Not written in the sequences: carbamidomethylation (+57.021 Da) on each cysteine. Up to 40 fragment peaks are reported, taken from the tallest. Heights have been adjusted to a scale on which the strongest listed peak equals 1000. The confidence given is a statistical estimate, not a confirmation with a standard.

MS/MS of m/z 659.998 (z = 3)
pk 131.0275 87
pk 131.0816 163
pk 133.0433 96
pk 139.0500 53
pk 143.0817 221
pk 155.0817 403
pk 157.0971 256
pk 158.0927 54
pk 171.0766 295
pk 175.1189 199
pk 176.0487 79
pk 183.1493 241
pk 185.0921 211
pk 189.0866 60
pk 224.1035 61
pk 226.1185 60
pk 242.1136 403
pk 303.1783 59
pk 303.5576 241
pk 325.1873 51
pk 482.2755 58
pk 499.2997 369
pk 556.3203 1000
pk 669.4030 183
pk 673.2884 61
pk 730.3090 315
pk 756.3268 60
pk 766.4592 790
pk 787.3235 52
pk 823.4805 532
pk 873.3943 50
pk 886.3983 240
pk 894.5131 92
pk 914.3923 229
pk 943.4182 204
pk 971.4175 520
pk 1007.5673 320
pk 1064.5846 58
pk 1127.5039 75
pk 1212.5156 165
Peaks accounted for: 143.08 [internal GP(ox)-CO], 155.08 [internal GP], 157.10 [internal VG], 158.09 [y1-NH3], 171.08 [internal GP(ox)], 175.12 [y1], 185.09 [internal P(ox)A], 226.12 [internal AGP], 242.11 [internal AGP(ox)], 303.18 [y3], 325.19 [internal GPIG], 482.28 [y5-NH3], 499.30 [y5], 556.32 [y6], 669.40 [y7], 673.29 [b7], 730.31 [b8], 766.46 [y8], 823.48 [y9], 886.40 [a10], 894.51 [y10], 914.39 [b10], 943.42 [a11], 971.42 [b11], 1007.57 [y11], 1064.58 [y12], 1212.52 [b14]
Suggested sequence: SGDRGEAGP(ox)AGP(ox)AGPIGPVGAR
Certainty: favoured

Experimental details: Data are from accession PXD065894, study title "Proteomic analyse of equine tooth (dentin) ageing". Taxonomy: Equus caballus. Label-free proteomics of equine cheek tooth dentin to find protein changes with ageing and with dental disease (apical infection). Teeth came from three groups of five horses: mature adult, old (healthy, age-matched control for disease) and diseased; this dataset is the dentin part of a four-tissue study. Conditions of this sample: material: dentin. Digestion was done with trypsin. Acquired on Q Exactive HF.